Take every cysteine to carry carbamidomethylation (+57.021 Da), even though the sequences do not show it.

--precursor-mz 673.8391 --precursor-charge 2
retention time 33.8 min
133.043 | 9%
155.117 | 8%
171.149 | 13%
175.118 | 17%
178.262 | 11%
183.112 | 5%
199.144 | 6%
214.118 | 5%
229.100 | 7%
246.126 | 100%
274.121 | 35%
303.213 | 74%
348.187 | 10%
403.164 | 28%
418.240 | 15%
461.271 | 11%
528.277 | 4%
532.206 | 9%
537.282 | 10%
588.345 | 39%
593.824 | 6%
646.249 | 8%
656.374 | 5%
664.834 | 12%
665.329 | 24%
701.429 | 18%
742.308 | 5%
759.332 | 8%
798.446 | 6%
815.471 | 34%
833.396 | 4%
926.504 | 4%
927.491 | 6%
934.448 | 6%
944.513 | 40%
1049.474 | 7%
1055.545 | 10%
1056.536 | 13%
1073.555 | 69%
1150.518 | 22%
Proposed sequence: CLEENLGIDKR 99%
Modified residues: only the fixed ones
Theoretical neutral mass: 1345.6660 Da
Error: -1.7 ppm
Matched intensity: 83%
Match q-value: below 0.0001
Protein: Amino acid transporter (SLC1A2, A0A8I5NR44)
Protein positions: 410-420
Neutral mass: 1345.664 Da
Order not fixed by the main ion series: G7-I8
Marked peaks: 133.043 is a1, 175.118 is y1, 246.126 is a2, 274.121 is b2, 303.213 is y2, 403.164 is b3, 418.240 is y3, 528.277 is y9-H2O^2, 532.206 is b4, 537.282 is y9^2, 588.345 is y5, 593.824 is y10^2, 646.249 is b5, 664.834 is precursor-H2O^2, 665.329 is precursor-NH3^2, 701.429 is y6, 742.308 is b6-NH3, 759.332 is b6, 798.446 is y7-NH3, 815.471 is y7, 926.504 is y8-H2O, 927.491 is y8-NH3, 944.513 is y8, 1055.545 is y9-H2O, 1056.536 is y9-NH3, 1073.555 is y9

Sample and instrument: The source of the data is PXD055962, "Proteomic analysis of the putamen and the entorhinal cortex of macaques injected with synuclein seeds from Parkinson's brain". Sample conditions: organism: Papio (baboon). Protein cleavage by trypsin. Instrument: Orbitrap Fusion Lumos (fragmentation by HCD).